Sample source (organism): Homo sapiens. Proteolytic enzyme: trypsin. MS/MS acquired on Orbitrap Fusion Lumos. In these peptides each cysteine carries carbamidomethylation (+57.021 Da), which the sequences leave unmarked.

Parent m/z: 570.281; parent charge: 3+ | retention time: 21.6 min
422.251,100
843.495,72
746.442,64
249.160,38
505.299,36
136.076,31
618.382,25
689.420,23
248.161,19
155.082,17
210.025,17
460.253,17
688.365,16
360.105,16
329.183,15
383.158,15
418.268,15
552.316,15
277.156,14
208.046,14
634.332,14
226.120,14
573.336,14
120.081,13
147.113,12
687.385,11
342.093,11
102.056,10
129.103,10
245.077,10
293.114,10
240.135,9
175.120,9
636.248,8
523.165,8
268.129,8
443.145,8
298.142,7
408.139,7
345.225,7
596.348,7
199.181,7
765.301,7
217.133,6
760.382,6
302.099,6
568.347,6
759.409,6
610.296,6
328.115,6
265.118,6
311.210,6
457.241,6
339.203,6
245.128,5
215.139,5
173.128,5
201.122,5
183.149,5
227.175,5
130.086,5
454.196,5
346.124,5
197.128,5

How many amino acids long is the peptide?
Peptide length = 16 residues.

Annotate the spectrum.
147.113,y1 +K
248.161,y2 +T
418.268,y4 +GL
505.299,y5 +S
618.382,y6 +L
689.420,y7 +A
746.442,y8 +G
843.495,y9 +P
422.251,y9^2
277.156,b2 +LY
636.248,b5 +EDD
765.301,b6 +E
129.103,y1-18
130.086,y1-17
201.122,y4-17^2
249.160,a2
155.082,int PG
197.128,int LT-18
215.139,int LT
226.120,int PGA
245.077,int ED
265.118,int YE-28
293.114,int YE
328.115,int DET-18
329.183,int GALS
339.203,int PGAL
342.093,int EDD-18
346.124,int DET
360.105,int EDD
408.139,int YED
523.165,int YEDD
102.056,imm E
136.076,imm Y

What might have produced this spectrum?
LYEDDETPGALSGLTK
Chance of being right: 0.99
Competing matches: none

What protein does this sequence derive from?
A-kinase anchor protein 3 (AKAP3, O75969), residues 640 to 655.

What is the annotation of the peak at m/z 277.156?
m/z 277.156, ion b2, the first 2 residues (LY), charge 1+.

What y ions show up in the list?
y1, y2, y4, y5, y6, y7, y8 and y9.

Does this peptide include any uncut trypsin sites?
None.